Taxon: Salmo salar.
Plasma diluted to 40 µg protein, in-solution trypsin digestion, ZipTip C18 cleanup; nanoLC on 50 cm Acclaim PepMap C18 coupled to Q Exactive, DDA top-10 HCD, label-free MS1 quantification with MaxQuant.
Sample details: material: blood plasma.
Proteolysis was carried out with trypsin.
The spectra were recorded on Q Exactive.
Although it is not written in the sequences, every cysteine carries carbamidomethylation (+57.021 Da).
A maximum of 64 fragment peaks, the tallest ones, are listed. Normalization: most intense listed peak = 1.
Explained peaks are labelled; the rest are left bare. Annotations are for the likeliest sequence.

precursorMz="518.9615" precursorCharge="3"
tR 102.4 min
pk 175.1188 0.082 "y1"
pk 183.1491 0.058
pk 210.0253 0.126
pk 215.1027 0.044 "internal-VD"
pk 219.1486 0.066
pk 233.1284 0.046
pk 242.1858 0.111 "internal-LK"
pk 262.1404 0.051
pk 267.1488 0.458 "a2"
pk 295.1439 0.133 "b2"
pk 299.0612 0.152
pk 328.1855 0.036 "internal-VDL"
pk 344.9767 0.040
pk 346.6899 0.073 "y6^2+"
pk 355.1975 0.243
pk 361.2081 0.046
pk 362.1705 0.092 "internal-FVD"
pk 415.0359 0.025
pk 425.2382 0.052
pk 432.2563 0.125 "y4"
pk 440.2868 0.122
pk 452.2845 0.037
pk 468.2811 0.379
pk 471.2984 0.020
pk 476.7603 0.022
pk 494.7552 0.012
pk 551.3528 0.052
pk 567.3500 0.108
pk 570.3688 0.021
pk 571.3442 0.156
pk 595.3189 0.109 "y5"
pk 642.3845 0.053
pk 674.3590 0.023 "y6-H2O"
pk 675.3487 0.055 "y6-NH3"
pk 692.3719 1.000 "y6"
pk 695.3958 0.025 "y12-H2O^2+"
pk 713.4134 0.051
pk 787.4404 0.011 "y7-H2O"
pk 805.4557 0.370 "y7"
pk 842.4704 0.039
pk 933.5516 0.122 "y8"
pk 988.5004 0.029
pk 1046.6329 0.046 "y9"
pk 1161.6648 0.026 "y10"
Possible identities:
#1 FFVDLKLPYSVAR (confidence 99%)
Modified residues: none
Error: +1.3 ppm
Matched intensity: 59%
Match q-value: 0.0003
Protein match: Venom factor isoform X1 (LOC106592053, A0ABM3DZ83)
Position in protein: 933-945
Observed mass: 1553.863 Da
Order not shown by the fragments: S10-A12